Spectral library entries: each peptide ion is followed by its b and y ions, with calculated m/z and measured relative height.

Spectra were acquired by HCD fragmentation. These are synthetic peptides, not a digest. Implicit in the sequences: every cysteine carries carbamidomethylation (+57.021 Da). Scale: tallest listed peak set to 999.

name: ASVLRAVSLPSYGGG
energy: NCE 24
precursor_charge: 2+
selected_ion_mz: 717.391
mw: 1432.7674
1301.7212 <4> b_13
1244.6997 <49> b_12
1176.6372 <9> y_12
1081.6365 <104> b_11
994.6044 <6> b_10
907.4520 <6> y_10
897.5516 <878> b_9
836.4149 <7> y_9
784.4676 <86> b_8
737.3464 <58> y_8
697.4355 <208> b_7
679.8750 <33> b_14^2+
651.3643 <75> b_13^2+
650.3144 <79> y_7
638.3564 <3> y_13^2+
622.8535 <24> b_12^2+
598.3671 <17> b_6
588.8222 <2> y_12^2+
541.3218 <31> b_11^2+
537.2303 <999> y_6
527.3300 <29> b_5
497.8058 <28> b_10^2+
449.2794 <19> b_9^2+
440.1776 <17> y_5
392.7374 <3> b_8^2+
371.2289 <4> b_4
353.1456 <115> y_4
258.1448 <8> b_3
190.0822 <52> y_3
159.0764 <4> b_2
133.0608 <13> y_2

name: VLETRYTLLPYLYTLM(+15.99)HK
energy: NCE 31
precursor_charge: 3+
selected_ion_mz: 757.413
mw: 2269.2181
1462.8304 <33> b_12
1349.7463 <98> b_11
1181.6023 <411> y_9
1089.6302 <999> b_9
1084.5496 <168> y_8
1029.5400 <55> y_16^2+
976.5462 <703> b_8
921.4863 <314> y_7
863.4622 <214> b_7
808.4022 <501> y_6
762.4145 <15> b_6
675.3768 <38> b_11^2+
647.8469 <37> y_10^2+
645.3389 <252> y_5
599.3511 <11> b_5
593.8452 <87> b_10^2+
591.3048 <459> y_9^2+
545.3188 <84> b_9^2+
544.2912 <122> y_4
542.7784 <33> y_8^2+
488.7767 <102> b_8^2+
461.2468 <53> y_7^2+
432.2347 <85> b_7^2+
431.2071 <123> y_3
404.7047 <65> y_6^2+
342.2024 <15> b_3
284.1717 <117> y_2
213.1598 <98> b_2
147.1128 <59> y_1

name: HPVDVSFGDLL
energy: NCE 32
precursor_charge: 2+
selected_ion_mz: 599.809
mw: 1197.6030
1067.5156 <142> b_10
954.4316 <999> b_9
635.3148 <314> b_6
548.2827 <148> b_5
245.1860 <280> y_2
235.1190 <82> b_2
132.1019 <217> y_1

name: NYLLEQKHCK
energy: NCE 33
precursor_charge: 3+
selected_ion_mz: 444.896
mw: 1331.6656
942.4825 <276> y_7
829.3985 <621> y_6
700.3559 <415> y_5
609.8186 <142> y_9^2+
572.2973 <239> y_4
528.2869 <460> y_8^2+
471.7449 <776> y_7^2+
444.2024 <864> y_3
415.2029 <273> y_6^2+
307.1435 <631> y_2
278.1135 <144> b_2
147.1128 <999> y_1

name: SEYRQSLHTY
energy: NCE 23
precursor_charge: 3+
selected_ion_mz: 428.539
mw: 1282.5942
864.4210 <29> b_7
620.3038 <24> y_5
598.7884 <218> y_9^2+
551.7675 <28> b_9^2+
534.2671 <999> y_8^2+
533.2719 <17> y_4
501.2436 <24> b_8^2+
452.7354 <63> y_7^2+
283.1288 <83> y_2
268.6268 <26> b_4^2+
217.0819 <246> b_2
182.0812 <60> y_1

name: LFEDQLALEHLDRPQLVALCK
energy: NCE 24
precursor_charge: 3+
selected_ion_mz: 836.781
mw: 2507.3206
1198.1256 <131> y_20^2+
1196.5946 <49> b_10
1181.6149 <83> b_20^2+
1124.5913 <854> y_19^2+
1101.5995 <142> b_19^2+
1084.6295 <95> y_9
1060.0701 <480> y_18^2+
1045.0575 <93> b_18^2+
1002.5566 <287> y_17^2+
938.5273 <677> y_16^2+
930.4931 <52> b_8
928.5284 <85> y_8
881.9853 <999> y_15^2+
846.4667 <501> y_14^2+
817.4091 <139> b_7
789.9247 <363> y_13^2+
746.3719 <188> b_6
725.4034 <371> y_12^2+
712.8564 <45> b_12^2+
656.8739 <145> y_11^2+
633.2878 <195> b_5
600.3319 <93> y_10^2+
590.3331 <38> y_5
542.8184 <125> y_9^2+
505.2293 <178> b_4
491.2646 <111> y_4
420.2275 <98> y_3
390.2024 <185> b_3
307.1435 <193> y_2
261.1598 <699> b_2
147.1128 <134> y_1

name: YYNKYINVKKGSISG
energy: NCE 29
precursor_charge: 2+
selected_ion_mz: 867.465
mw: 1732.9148
1165.6576 <583> y_11
1058.5305 <230> b_8
1002.5942 <540> y_10
889.5101 <489> y_9
845.4192 <243> b_6
829.9487 <366> b_14^2+
786.4327 <999> b_13^2+
732.3351 <554> b_5
729.8906 <201> b_12^2+
704.4014 <640> y_13^2+
676.3988 <516> y_7
647.3799 <228> y_12^2+
548.3038 <673> y_6
441.1768 <216> b_3
327.1339 <484> b_2

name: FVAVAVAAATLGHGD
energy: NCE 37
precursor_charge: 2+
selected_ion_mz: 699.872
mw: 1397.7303
982.4952 <234> y_11
911.4581 <118> y_10
812.3897 <222> y_9
741.3526 <161> y_8
670.3155 <140> y_7
599.2784 <200> y_6
498.2307 <232> y_5
488.2867 <116> b_5
417.2496 <171> b_4
385.1466 <429> y_4
328.1252 <574> y_3
318.1812 <857> b_3
247.1441 <999> b_2
191.0663 <110> y_2
134.0448 <274> y_1

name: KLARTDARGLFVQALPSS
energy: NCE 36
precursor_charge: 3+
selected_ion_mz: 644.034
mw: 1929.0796
913.0258 <15> b_17^2+
901.4996 <10> y_17^2+
820.9834 <691> b_15^2+
764.4413 <999> b_14^2+
756.4363 <80> b_7
728.9228 <483> b_13^2+
685.3992 <144> b_6
664.8935 <229> b_12^2+
615.3593 <80> b_11^2+
541.8251 <13> b_10^2+
469.3245 <10> b_4
456.7723 <9> b_8^2+
403.2187 <27> y_4
313.2234 <9> b_3
290.1347 <872> y_3
193.0819 <92> y_2
106.0499 <44> y_1

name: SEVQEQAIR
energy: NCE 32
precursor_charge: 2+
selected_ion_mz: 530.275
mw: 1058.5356
843.4683 <687> y_7
744.3999 <999> y_6
616.3413 <738> y_5
573.2515 <15> b_5
487.2987 <272> y_4
444.2089 <11> b_4
422.2378 <88> y_7^2+
372.7036 <59> y_6^2+
359.2401 <138> y_3
316.1503 <113> b_3
288.2030 <95> y_2
217.0819 <948> b_2
175.1190 <183> y_1

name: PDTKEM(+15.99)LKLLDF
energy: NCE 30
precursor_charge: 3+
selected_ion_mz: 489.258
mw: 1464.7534
1072.5707 <13> b_9
959.4866 <23> b_8
895.4957 <28> y_7
831.3917 <47> b_7
748.4603 <31> y_6
718.3076 <24> b_6
684.8576 <354> y_11^2+
650.8445 <319> b_11^2+
635.3763 <48> y_5
627.3441 <215> y_10^2+
593.3311 <210> b_10^2+
576.8203 <61> y_9^2+
571.2722 <35> b_5
536.7890 <331> b_9^2+
507.2813 <16> y_4
480.2469 <181> b_8^2+
448.2515 <57> y_7^2+
442.2296 <41> b_4
416.1995 <22> b_7^2+
394.1973 <31> y_3
359.6574 <14> b_6^2+
314.1347 <64> b_3
286.1397 <25> b_5^2+
281.1132 <498> y_2
221.6185 <4> b_4^2+
213.0870 <240> b_2
166.0863 <999> y_1

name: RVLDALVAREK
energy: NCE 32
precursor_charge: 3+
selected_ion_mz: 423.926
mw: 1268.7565
901.5101 <14> y_8
838.5145 <8> b_8
786.4832 <24> y_7
767.4774 <13> b_7
715.4461 <103> y_6
668.4090 <366> b_6
602.3621 <863> y_5
562.3328 <16> b_10^2+
557.3350 <27> y_10^2+
555.3250 <986> b_5
503.2936 <802> y_4
497.8115 <24> b_9^2+
484.2878 <999> b_4
432.2565 <59> y_3
393.7452 <17> y_7^2+
369.2609 <77> b_3
358.2267 <26> y_6^2+
301.6847 <82> y_5^2+
276.1554 <27> y_2
256.1768 <49> b_2
252.1505 <18> y_4^2+
242.6475 <15> b_4^2+
147.1128 <98> y_1